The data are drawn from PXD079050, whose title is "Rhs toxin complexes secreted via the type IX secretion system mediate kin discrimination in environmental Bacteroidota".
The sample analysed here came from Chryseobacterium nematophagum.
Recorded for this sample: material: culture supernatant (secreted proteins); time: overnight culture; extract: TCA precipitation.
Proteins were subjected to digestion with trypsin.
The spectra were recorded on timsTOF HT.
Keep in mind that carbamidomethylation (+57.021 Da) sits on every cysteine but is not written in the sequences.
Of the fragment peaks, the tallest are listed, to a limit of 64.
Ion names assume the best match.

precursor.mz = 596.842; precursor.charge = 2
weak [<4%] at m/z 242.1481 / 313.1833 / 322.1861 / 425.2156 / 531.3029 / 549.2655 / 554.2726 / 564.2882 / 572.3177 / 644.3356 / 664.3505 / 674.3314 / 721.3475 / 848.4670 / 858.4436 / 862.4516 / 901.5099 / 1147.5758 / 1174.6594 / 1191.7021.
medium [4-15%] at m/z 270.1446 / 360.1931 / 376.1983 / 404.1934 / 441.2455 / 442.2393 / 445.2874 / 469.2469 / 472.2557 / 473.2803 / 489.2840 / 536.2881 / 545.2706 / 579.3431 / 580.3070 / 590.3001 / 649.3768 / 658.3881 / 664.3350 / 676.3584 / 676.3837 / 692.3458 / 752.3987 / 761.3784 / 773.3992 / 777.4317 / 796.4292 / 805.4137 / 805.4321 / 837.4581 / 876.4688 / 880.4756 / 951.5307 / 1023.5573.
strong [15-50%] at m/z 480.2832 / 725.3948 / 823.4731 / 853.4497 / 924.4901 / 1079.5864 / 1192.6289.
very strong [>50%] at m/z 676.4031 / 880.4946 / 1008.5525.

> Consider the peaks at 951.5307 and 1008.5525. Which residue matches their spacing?
Spacing 57.0218 -> glycine (G), residue mass 57.0215.

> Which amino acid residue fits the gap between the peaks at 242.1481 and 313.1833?
Difference 71.0352, in line with alanine (A) (residue mass 71.0371).

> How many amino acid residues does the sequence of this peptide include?
The peptide is 12 residues long.

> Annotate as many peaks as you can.
480.2832 -> y4 | 579.3431 -> y5 +V | 676.4031 -> y6 +P | 823.4731 -> y7 +F | 880.4946 -> y8 +G | 951.5307 -> y9 +A | 1008.5525 -> y10 +G | 1079.5864 -> y11 +A | 242.1481 -> b3 +IAG | 313.1833 -> b4 +A | 876.4688 -> b9 | 858.4436 -> b9-H2O | 848.4670 -> a9 | 360.1931 -> internal PVY

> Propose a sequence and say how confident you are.
IAGAGFPVYLGK - 0.99

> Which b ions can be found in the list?
b3, b4 and b9.

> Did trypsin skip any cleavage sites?
There are none.

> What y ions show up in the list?
y4, y5, y6, y7, y8, y9, y10 and y11.